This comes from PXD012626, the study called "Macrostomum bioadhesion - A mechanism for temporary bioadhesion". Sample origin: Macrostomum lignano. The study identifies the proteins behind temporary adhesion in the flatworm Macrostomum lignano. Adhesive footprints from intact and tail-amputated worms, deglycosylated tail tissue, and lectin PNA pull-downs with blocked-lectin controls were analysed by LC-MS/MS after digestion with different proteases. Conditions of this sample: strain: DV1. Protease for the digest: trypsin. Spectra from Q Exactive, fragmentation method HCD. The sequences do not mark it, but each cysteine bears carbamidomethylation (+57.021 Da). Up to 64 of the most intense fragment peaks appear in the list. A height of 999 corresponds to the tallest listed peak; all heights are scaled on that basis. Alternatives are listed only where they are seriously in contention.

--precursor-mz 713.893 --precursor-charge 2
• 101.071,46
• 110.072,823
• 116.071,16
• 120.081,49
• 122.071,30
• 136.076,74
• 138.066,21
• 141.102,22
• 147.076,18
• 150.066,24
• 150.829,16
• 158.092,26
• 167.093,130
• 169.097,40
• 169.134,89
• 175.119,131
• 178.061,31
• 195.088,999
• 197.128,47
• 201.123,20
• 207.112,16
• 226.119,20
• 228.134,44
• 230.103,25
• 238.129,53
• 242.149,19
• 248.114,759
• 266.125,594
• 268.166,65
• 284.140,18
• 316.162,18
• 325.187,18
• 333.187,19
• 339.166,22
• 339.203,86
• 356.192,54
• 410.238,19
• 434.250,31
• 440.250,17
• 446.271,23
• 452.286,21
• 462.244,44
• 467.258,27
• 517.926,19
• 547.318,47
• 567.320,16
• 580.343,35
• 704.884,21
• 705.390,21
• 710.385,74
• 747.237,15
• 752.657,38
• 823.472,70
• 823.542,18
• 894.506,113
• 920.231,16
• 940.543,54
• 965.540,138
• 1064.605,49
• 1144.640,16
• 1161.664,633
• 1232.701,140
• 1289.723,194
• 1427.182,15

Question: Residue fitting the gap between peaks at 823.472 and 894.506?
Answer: The peaks are 71.034 apart, matching alanine (A) with residue mass 71.037.

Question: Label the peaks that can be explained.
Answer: 110.072: imm H, 136.076: imm Y, 141.102: int(AP-CO), 158.092: y1-NH3, 167.093: a2, 169.097: int(AP), 169.134: int(PV-CO), 175.119: y1, 195.088: b2, 197.128: int(PV), 201.123: int(LS), 226.119: int(GAP), 238.129: a3, 242.149: int(VAA), 248.114: b3-H2O, 266.125: b3, 268.166: int(APV), 316.162: y3-NH3, 325.187: int(GAPV), 333.187: y3, 339.203: int(APVA), 434.250: a5, 446.271: y4, 452.286: int(PVAAL), 462.244: b5, 547.318: y5, 704.884: precursor-H2O++, 705.390: precursor-NH3++, 710.385: y6, 823.472: y7, 894.506: y8, 965.540: y9, 1064.605: y10, 1144.640: y11-NH3, 1161.664: y11, 1232.701: y12, 1289.723: y13

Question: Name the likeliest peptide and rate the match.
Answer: HGAPVAALYTLSAR
Confidence: secure
Next best: none found

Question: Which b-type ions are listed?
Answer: b2, b3 and b5.

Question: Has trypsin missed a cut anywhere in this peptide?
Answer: No, none.

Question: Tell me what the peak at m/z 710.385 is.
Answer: m/z 710.385 corresponds to y6, i.e. the last 6 residues (YTLSAR), charge 1+.

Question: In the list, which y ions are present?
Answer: y1, y3, y4, y5, y6, y7, y8, y9, y10, y11, y12 and y13.